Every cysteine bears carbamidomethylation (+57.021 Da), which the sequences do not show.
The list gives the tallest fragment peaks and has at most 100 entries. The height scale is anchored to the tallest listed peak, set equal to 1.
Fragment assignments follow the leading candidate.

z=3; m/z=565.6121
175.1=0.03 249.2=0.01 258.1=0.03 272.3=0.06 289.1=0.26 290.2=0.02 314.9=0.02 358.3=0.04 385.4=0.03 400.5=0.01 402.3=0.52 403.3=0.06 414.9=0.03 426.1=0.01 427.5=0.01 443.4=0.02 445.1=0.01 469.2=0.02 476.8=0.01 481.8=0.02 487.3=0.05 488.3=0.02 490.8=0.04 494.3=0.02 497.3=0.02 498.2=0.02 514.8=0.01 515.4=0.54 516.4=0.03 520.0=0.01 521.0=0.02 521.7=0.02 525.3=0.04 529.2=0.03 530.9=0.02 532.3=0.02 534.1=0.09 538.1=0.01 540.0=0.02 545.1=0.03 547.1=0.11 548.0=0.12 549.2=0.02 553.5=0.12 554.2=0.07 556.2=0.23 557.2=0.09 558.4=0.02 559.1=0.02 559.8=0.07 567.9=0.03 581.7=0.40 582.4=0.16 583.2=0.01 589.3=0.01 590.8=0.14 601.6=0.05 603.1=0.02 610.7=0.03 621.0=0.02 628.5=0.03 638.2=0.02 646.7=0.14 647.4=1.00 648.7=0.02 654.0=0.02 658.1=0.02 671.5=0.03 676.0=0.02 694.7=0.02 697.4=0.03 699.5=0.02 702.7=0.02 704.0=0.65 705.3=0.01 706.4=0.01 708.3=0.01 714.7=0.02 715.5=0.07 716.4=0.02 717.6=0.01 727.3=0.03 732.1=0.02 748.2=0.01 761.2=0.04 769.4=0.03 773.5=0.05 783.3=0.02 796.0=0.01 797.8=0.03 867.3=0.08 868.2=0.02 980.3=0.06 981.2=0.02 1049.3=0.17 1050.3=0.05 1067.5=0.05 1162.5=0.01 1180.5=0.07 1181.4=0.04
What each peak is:
175.1  y1
590.8  y10^2
646.7  y11^2
697.4  y12^2
581.7  b11^2
534.1  y9^2 or y4
Ranked matches: {"TP[Oxidation]STP[Oxidation]ISM[Oxidation]ARAM[Oxidation]P[Oxidation]VR": 0.95}
Modifications: oxidation on P2, oxidation on P5, oxidation on M8, oxidation on M12 and oxidation on P13
Molecular formula: C68H119N21O25S2
Mass error: +1.0 ppm
Explained intensity: 12%

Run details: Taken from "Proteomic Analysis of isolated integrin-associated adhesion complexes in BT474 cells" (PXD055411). The sample under study is from Homo sapiens. Sample details: strain: BT474; material: isolated integrin-associated adhesion complexes. The mass spectrometer was LTQ FT. Expect fragment mass errors of up to 0.5 m/z.